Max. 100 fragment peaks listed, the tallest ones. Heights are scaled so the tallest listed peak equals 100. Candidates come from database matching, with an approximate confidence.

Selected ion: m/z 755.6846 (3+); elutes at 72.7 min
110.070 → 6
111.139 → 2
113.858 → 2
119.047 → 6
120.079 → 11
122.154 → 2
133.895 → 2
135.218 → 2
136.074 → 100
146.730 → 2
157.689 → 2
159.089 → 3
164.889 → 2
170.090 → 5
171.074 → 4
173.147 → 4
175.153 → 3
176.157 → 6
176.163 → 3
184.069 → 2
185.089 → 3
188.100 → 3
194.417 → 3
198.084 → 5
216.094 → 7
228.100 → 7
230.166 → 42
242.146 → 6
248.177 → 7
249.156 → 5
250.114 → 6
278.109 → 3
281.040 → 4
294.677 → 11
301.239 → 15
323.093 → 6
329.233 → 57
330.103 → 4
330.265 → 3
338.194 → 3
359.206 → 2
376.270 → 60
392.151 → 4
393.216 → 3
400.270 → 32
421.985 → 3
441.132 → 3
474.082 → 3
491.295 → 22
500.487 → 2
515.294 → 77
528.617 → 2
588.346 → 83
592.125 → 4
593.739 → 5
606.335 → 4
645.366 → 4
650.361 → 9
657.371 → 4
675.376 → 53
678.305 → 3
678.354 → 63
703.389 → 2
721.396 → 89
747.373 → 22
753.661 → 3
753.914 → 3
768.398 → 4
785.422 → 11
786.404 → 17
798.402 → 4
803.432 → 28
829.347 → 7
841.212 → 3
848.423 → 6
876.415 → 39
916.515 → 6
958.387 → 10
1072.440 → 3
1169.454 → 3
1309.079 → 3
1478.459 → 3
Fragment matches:
* 376.270 = y1 +K[+229.1629]
* 491.295 = y2 +D
* 588.346 = y3 +P
* 294.677 = y3^2+
* 675.376 = y4 +S
* 338.194 = y4^2+
* 803.432 = y5 +Q
* 916.515 = y6 +I
* 329.233 = b1 +[+229.1629]-V
* 400.270 = b2 +A
* 515.294 = b3 +D
* 678.354 = b4 +Y
* 829.347 = b5 +C[+47.9847]
* 958.387 = b6 +E
* 657.371 = y4-H2O
* 785.422 = y5-H2O
* 786.404 = y5-NH3
* 393.216 = y5-H2O^2+
* 301.239 = a1
* 650.361 = a4
* 185.089 = internal SP
* 188.100 = internal QS-CO
* 198.084 = internal QS-H2O
* 216.094 = internal QS
* 242.146 = internal IQ
* 250.114 = internal NY-CO
* 278.109 = internal NY
* 281.040 = internal C[+47.9847]E
* 392.151 = internal NNY
* 136.074 = immonium Y
* 230.166 = cleaved tag
Shortlist:
1. [+229.1629]-VADYC[+47.9847]ENNYIQSPDK[+229.1629]	fairly high, 90%
Modified residues: a TMT 6/10/11-plex tag on the N-terminus, trioxidation on C5 and a TMT 6/10/11-plex tag on K15
Calculated monoisotopic mass: 2264.0673 Da
Error: -15.6 ppm
Intensity explained: 70%
Backbone bonds with an ion: 12 of 14
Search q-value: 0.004
Protein: Abl interactor 2 (Abi2, P62484)
Organism: Mus musculus

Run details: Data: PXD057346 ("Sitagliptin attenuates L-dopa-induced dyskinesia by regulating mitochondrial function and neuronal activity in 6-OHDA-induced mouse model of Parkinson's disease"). Origin (species): Mus musculus. Recorded for this sample: run type: fraction series; material: striatum; mixed conditions: vehicle + L-dopa and sitagliptin + L-dopa; fraction: fraction 03. The proteins had been digested by trypsin. The fragmentation method was HCD, and the measurements were made on Orbitrap Exploris 240.